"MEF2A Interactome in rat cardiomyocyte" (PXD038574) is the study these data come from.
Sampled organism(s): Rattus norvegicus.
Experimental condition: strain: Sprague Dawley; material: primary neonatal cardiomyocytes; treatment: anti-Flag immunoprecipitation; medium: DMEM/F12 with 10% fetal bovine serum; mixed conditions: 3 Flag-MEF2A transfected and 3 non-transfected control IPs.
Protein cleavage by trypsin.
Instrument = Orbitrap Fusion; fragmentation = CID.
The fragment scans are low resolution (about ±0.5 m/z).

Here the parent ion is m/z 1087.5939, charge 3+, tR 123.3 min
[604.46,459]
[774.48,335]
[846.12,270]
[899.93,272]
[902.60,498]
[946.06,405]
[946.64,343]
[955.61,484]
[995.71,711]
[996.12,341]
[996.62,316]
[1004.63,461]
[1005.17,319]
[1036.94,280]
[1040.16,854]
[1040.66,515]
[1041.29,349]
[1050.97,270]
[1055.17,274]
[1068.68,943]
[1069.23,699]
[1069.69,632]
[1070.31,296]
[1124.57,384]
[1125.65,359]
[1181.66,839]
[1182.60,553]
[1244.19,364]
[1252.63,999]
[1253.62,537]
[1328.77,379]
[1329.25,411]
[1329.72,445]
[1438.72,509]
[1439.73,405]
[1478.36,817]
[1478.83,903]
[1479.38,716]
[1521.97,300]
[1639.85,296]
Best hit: [+304.2054]-SLVGLGGTK[+304.2054]SISISVAGGGGGFGAAGGFGGR picked at isotope +1
Confidence: 35%
Next best: none close
Precursor neutral mass: 3259.760 Da (M+1 peak)
Fragment matches: y14 = 1124.57; y15 = 1181.66; y16 = 1252.63; y18 = 1438.72; y28^2 = 1328.77; b3 = 604.46; b5 = 774.48; b15^2 = 1004.63; b16^2 = 1040.16; b17^2 = 1068.68; b12-H2O^2 = 846.12; y15 M+1 = 1182.60; y16 M+1 = 1253.62; y18 M+1 = 1439.73